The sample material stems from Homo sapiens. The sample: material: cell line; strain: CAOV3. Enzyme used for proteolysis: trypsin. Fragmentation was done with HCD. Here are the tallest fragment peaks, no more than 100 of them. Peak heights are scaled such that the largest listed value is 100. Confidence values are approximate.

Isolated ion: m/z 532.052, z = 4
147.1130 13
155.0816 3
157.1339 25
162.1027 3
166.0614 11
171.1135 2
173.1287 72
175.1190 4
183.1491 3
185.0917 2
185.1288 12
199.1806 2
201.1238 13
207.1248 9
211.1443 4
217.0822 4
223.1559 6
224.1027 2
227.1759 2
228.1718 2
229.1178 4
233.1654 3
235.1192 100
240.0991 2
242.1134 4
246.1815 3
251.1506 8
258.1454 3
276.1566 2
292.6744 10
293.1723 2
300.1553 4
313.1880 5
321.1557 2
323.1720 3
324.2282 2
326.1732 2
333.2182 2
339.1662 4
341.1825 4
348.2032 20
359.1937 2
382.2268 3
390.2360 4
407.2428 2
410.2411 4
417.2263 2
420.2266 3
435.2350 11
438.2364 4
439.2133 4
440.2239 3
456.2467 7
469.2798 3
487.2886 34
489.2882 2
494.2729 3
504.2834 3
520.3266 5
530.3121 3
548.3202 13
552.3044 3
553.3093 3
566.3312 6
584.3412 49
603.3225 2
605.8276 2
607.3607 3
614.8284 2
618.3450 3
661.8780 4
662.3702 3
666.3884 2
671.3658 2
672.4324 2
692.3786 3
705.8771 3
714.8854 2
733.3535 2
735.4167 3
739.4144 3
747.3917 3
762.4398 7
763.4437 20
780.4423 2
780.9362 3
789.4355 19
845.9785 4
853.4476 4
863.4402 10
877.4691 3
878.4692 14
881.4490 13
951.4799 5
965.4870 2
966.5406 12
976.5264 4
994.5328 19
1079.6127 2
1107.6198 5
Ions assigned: y1 +K 147.1130; y2 +V 246.1815; y4 +GS 390.2360; y5 +P 487.2886; y6 +P 584.3412; y6 2+ 292.6744; y13 2+ 661.8780; y15 3+ +GT 494.2729; y16 2+ +P 789.4355; y17 2+ +L 845.9785; b2 +SL 201.1238; b4 +PH 435.2350; b5 +L 548.3202; b13 2+ 671.3658; b14 2+ +S 714.8854; y2-H2O 228.1718; y5-H2O 469.2798; y6-H2O 566.3312; b4-H2O 417.2263; b5-H2O 530.3121; b14-H2O 2+ 705.8771; a2 173.1287; a4 407.2428; a5 520.3266; int(PGS-H2O) 224.1027; int(PGS) 242.1134; int(PPGS) 339.1662; int(PGSV) 341.1825; int(LPH) 348.2032; int(PPGSV) 438.2364; int(PHLPGT) 603.3225
Best hit: SLPHLPGTPRPTSSLPPGSVK 99%
Chemical formula: C95H157N27O28
Calculated monoisotopic mass: 2124.1691 Da
Share of listed intensity explained: 43%
Stretches of unproven order: S1-L2, P3-H4, G7-T8, P9-S13, G18-S19